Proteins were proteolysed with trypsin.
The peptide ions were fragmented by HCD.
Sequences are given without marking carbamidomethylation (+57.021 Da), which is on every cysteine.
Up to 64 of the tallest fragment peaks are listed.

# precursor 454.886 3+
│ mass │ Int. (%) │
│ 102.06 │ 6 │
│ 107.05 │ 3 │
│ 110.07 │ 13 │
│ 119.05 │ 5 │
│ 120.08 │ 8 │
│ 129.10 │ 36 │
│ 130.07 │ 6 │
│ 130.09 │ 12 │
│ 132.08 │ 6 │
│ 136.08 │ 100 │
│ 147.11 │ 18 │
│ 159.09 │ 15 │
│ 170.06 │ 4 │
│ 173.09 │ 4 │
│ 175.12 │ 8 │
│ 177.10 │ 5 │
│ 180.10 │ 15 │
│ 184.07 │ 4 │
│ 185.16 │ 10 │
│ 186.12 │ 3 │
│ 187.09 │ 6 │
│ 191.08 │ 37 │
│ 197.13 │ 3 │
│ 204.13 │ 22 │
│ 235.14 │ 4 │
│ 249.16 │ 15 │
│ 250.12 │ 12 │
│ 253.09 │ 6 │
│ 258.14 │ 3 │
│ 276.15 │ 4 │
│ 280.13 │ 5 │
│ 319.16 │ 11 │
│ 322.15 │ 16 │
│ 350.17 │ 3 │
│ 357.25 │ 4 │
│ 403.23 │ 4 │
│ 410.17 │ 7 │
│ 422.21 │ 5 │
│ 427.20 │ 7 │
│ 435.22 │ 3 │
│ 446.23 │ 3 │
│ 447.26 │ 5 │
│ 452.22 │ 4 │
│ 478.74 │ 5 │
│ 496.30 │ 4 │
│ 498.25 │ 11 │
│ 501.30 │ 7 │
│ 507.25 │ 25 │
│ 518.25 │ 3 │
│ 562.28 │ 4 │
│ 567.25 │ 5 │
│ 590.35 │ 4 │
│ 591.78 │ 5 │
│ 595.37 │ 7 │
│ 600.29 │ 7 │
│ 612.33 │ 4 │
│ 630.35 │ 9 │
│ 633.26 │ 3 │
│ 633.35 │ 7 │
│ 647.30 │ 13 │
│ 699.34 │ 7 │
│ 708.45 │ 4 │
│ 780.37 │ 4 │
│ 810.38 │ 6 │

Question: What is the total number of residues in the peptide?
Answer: The peptide has 12 residues.

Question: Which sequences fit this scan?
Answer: YWGSGLHDKN[Deamidated]GK - near certain, 99%

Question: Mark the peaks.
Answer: immonium H = 110.07, y1-H2O = 129.10, y1-NH3 = 130.09, immonium Y = 136.08, y1 = 147.11, immonium W = 159.09, y2-H2O = 186.12, y2 = 204.13, internal HD = 253.09, internal SGL = 258.14, y3 = 319.16, a2 = 322.15, y6^2 = 350.17, y8^2 = 435.22, y4 = 447.26, y9^2 = 478.74, y10-H2O^2 = 498.25, y10^2 = 507.25, y5 = 562.28, y11-NH3^2 = 591.78, y11^2 = 600.29, y6 = 699.34